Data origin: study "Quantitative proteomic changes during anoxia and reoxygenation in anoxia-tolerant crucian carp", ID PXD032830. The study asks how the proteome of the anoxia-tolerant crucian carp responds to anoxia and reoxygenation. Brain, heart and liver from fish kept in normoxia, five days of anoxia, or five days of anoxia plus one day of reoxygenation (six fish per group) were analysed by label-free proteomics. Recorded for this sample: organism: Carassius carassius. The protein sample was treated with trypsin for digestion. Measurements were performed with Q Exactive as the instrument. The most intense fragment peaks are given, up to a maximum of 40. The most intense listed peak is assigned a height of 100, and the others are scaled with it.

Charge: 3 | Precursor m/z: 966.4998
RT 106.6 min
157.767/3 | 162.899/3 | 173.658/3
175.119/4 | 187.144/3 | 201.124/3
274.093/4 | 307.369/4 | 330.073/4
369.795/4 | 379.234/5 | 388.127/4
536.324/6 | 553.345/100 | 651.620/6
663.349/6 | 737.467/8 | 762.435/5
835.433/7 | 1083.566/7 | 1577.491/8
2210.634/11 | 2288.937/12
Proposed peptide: VTLEYRPVIDNSLNAEDC[Carbamidomethyl]AAIPPAIR
Match probability: 0.60
Measured neutral mass: 2896.478 Da
Fragment ions:
553.345,y5
737.467,y7
1083.566,y10
379.234,internal-AIPP
175.119,y1
201.124,b2